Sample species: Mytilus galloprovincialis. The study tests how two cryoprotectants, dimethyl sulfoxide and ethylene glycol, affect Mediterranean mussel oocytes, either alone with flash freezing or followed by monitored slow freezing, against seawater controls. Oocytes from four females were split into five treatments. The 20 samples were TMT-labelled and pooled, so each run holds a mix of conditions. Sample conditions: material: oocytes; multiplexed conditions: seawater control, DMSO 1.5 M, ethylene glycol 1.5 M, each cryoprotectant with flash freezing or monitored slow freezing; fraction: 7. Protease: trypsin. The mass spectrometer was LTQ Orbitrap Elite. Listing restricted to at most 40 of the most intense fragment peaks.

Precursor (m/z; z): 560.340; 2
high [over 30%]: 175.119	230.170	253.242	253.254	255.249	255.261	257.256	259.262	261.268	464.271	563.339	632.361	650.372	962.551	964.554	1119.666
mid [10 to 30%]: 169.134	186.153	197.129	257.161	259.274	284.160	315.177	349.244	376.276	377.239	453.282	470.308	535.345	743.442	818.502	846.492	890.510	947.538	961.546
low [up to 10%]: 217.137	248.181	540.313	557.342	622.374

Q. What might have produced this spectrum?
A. [+229.1629]-FSVSPVVR
Posterior probability: 0.99

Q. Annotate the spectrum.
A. 175.119 (y(1)), 230.170 (intact tag), 257.161 (y(2)-NH3), 284.160 (VSP internal), 349.244 (a(1)), 377.239 (b(1)), 453.282 (y(4)-NH3), 464.271 (b(2)), 470.308 (y(4)), 535.345 (a(3)), 540.313 (y(5)-NH3), 557.342 (y(5)), 563.339 (b(3)), 622.374 (a(4)), 632.361 (b(4)-H2O), 650.372 (b(4)), 743.442 (y(7)), 818.502 (a(6)), 846.492 (b(6)), 1119.666 (prec)

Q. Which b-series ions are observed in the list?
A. b1, b2, b3, b4 and b6.

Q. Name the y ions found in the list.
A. y1, y4, y5 and y7.

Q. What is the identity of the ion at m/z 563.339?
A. m/z 563.339 is b(3): the first 3 residues (FSV), charge 1+.